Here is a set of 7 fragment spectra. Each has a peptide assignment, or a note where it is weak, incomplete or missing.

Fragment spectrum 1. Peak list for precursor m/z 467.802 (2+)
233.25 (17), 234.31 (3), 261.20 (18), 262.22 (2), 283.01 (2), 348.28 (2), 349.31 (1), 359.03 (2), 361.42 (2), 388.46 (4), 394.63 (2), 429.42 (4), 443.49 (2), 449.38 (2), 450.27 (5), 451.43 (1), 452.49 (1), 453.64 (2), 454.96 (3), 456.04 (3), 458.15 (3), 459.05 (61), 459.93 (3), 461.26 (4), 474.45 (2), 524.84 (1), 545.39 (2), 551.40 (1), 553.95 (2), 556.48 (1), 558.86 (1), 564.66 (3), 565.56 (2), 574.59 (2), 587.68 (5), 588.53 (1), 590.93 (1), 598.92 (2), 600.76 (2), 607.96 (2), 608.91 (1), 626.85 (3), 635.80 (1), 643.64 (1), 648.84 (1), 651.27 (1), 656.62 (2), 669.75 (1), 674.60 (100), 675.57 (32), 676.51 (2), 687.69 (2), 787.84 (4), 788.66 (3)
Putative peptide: FLSILLTK (confident, 99%)
Calculated monoisotopic mass: 933.5899 Da
Interpreted peaks: 361.42: y3 +LTK, 587.68: y5 +IL, 674.60: y6 +S, 787.84: y7 +L, 394.63: y7 2+, 261.20: b2 +FL, 348.28: b3 +S, 461.26: b4 +I, 574.59: b5 +L, 443.49: b4-H2O, 233.25: a2, 459.05: parent-H2O 2+, 588.53: y5 M+1, 675.57: y6 M+1

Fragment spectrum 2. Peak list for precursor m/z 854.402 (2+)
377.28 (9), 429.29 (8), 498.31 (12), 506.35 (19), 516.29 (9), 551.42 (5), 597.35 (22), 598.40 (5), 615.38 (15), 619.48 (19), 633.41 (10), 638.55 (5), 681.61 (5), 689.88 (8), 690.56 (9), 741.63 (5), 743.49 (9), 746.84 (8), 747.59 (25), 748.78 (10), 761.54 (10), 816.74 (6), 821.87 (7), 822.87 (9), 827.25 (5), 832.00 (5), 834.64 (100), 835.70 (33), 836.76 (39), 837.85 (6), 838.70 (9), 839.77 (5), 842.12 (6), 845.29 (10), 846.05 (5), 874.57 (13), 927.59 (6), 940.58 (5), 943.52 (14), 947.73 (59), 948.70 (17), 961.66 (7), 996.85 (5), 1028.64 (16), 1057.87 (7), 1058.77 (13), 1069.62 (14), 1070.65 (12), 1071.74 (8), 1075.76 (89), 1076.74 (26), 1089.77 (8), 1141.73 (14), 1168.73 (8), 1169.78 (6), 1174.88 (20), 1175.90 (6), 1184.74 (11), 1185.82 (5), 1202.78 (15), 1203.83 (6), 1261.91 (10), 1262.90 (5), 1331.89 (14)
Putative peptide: ESDDSVQLSQIETEK (confident, 99%)
Calculated monoisotopic mass: 1706.7847 Da
Interpreted peaks: 377.28: y3 +TEK, 619.48: y5 +IE, 747.59: y6 +Q, 834.64: y7 +S, 947.73: y8 +L, 1075.76: y9 +Q, 1174.88: y10 +V, 1261.91: y11 +S, 746.84: y13 2+ +DD, 633.41: b6, 761.54: b7 +Q, 874.57: b8 +L, 961.66: b9 +S, 1089.77: b10 +Q, 1202.78: b11 +I, 1331.89: b12 +E, 816.74: y7-H2O, 1057.87: y9-H2O, 1058.77: y9-NH3, 429.29: b4-H2O, 516.29: b5-H2O, 615.38: b6-H2O, 743.49: b7-H2O, 943.52: b9-H2O, 1184.74: b11-H2O, 506.35: y4 or a5, 748.78: y6 M+1, 835.70: y7 M+1, 948.70: y8 M+1, 1076.74: y9 M+1, 1175.90: y10 M+1, 1203.83: b11 M+1, 1262.90: y11 M+1

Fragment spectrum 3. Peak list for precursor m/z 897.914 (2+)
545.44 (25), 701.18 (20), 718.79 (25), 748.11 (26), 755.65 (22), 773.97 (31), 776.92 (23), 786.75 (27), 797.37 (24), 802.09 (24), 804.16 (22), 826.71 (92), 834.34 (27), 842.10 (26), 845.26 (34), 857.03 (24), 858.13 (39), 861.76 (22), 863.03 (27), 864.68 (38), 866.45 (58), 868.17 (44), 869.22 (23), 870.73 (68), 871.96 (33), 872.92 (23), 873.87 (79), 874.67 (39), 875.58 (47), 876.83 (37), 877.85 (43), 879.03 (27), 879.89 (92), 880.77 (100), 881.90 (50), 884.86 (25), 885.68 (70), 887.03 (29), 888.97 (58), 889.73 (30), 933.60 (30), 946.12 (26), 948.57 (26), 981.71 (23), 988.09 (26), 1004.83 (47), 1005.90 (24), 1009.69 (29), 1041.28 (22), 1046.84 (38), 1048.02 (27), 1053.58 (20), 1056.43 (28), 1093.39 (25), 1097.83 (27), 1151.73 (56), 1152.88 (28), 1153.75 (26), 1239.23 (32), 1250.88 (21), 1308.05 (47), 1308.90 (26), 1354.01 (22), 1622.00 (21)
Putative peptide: GWDEGVM[+15.9949]AM[+15.9949]QLGEIAR (fairly confident, 90%)
Calculated monoisotopic mass: 1793.8077 Da
Interpreted peaks: 786.75: y7, 933.60: y8 +M[+15.9949], 1004.83: y9 +A, 1151.73: y10 +M[+15.9949], 1250.88: y11 +V, 1308.05: y12 +G, 1009.69: b9, 545.44: y5 or b5, 888.97: parent-H2O 2+, 1005.90: y9 M+1, 1152.88: y10 M+1, 1308.90: y12 M+1

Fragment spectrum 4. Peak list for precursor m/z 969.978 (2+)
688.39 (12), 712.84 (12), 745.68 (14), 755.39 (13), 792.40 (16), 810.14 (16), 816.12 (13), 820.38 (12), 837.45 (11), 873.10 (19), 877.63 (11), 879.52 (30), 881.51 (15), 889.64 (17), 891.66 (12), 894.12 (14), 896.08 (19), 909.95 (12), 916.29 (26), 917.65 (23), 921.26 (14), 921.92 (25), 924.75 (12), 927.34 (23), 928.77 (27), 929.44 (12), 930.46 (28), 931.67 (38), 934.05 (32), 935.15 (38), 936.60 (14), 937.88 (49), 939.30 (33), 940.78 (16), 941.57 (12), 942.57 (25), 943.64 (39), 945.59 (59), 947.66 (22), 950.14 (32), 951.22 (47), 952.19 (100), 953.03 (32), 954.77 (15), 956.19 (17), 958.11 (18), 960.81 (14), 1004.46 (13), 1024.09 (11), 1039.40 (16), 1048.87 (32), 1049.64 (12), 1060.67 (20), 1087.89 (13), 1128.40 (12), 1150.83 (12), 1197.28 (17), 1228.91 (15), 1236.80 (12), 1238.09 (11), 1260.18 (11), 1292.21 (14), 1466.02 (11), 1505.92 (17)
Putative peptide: SSSLVDNSTPEASTTITTK (tentative, 60%); else other (tentative, 40%)
Interpreted peaks: 951.22: y9, 1048.87: y10 +P, 1236.80: y12 +ST

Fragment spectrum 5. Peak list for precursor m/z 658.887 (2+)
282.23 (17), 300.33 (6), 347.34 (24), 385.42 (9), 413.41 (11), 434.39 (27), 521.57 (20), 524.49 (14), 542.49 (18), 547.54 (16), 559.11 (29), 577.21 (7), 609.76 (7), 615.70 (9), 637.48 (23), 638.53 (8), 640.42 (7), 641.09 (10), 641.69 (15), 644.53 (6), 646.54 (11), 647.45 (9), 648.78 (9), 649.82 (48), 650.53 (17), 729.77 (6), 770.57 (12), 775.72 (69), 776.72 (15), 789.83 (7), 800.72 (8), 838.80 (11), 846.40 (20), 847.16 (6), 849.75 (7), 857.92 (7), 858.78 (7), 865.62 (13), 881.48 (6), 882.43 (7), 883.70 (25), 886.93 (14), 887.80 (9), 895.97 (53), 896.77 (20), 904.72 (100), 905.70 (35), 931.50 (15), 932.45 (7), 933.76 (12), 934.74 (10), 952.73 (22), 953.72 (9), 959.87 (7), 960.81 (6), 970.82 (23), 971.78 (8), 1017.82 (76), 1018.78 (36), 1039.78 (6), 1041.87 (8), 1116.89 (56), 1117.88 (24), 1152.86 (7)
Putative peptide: VTVLELDLSSLK (confident, 99%)
Calculated monoisotopic mass: 1315.7599 Da
Interpreted peaks: 347.34: y3 +SLK, 434.39: y4 +S, 547.54: y5 +L, 775.72: y7 +LD, 904.72: y8 +E, 1017.82: y9 +L, 1116.89: y10 +V, 559.11: y10 2+, 609.76: y11 2+ +T, 300.33: b3 +VTV, 413.41: b4 +L, 542.49: b5 +E, 770.57: b7 +LD, 883.70: b8 +L, 970.82: b9 +S, 644.53: y6-H2O, 524.49: b5-H2O, 865.62: b8-H2O, 952.73: b9-H2O, 1039.78: b10-H2O, 1152.86: b11-H2O, 385.42: a4, 649.82: parent-H2O 2+, 776.72: y7 M+1, 905.70: y8 M+1, 953.72: b9-H2O M+1, 971.78: b9 M+1, 1018.78: y9 M+1, 1117.88: y10 M+1

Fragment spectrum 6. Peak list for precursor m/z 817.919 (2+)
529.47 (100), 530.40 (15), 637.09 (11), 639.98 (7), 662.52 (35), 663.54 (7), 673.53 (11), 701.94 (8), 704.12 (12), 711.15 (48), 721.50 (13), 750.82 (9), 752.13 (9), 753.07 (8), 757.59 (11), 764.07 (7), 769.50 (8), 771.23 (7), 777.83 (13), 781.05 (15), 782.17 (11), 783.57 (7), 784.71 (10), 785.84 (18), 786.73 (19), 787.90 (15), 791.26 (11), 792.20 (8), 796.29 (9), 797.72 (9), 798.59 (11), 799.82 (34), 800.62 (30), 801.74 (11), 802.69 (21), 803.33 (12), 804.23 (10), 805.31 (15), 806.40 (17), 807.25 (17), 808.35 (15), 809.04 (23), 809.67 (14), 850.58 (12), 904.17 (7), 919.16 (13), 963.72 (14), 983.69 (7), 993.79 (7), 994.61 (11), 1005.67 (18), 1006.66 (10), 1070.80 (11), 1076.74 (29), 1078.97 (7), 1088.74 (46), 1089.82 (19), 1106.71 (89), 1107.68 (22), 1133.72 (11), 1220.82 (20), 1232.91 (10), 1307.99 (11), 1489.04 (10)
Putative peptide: TILSSQTM[+15.9949]DIPEGVK (confident, 99%)
Calculated monoisotopic mass: 1633.8233 Da
Interpreted peaks: 529.47: y5, 757.59: y7 +DI, 1005.67: y9 +TM[+15.9949], 1133.72: y10 +Q, 1220.82: y11 +S, 1307.99: y12 +S, 711.15: y13 2+ +L, 993.79: b9, 1106.71: b10 +I, 1489.04: b14, 701.94: y13-H2O 2+, 1088.74: b10-H2O, 809.04: parent-H2O 2+, 530.40: y5 M+1, 1006.66: y9 M+1, 1089.82: b10-H2O M+1, 1107.68: b10 M+1

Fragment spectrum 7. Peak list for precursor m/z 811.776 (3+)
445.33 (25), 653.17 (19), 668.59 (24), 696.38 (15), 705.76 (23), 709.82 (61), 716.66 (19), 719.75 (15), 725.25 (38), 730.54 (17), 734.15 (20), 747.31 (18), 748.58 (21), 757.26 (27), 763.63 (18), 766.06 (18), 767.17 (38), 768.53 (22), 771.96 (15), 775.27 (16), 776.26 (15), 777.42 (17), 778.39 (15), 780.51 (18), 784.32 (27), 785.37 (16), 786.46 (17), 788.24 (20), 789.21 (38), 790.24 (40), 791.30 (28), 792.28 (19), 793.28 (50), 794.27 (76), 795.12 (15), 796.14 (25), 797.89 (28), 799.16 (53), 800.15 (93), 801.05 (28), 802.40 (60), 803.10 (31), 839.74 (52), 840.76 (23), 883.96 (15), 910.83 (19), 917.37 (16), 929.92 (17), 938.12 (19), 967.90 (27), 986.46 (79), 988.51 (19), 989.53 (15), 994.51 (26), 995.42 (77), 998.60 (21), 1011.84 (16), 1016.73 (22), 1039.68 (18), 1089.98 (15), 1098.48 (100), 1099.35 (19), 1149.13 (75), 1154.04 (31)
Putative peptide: HTGYTLLDDISHLKPALLPSNK (fairly confident, 90%)
Calculated monoisotopic mass: 2432.3064 Da
Interpreted peaks: 445.33: y4, 839.74: y8, 967.90: y9 +K, 653.17: y12 2+ +SHL, 709.82: y13 2+ +I, 767.17: y14 2+ +D, 988.51: y18 2+, 1098.48: y20 2+ +GY, 786.46: b7, 1016.73: b9 +DD, 734.15: b13 2+, 995.42: b18 2+, 768.53: b7-H2O, 998.60: b9-H2O, 789.21: b14-H2O 2+, 725.25: b20 3+ or b13-H2O 2+, 840.76: y8 M+1

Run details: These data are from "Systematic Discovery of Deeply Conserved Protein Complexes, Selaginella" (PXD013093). The sample under study is from Selaginella moellendorffii. Proteolysis: trypsin. The peptides were measured on Orbitrap Fusion Lumos. Expect fragment mass errors of up to 0.5 m/z.